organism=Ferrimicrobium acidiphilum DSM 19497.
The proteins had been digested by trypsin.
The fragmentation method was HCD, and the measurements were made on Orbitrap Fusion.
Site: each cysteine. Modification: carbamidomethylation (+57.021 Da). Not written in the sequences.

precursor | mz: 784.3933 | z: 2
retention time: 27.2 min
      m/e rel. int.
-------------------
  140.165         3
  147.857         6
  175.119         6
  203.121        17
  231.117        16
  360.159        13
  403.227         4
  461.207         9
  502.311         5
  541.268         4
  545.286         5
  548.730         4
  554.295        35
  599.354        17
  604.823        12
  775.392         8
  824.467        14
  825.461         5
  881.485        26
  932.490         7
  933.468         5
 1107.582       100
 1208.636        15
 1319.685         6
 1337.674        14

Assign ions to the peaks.
y1 +R	175.119
y3 +EV	403.227
y5 +PV	599.354
y7 +PQ	824.467
y8 +G	881.485
y10 +PE	1107.582
y10^2	554.295
y11 +T	1208.636
y11^2	604.823
y12 +E	1337.674
b2 +MV	231.117
b3 +E	360.159
b4 +T	461.207
y10-H2O^2	545.286
a2	203.121
parent-H2O^2	775.392

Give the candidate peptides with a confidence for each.
MVETPEGPQPVEVR
Estimated confidence: 0.99

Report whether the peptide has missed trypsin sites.
No missed cleavages.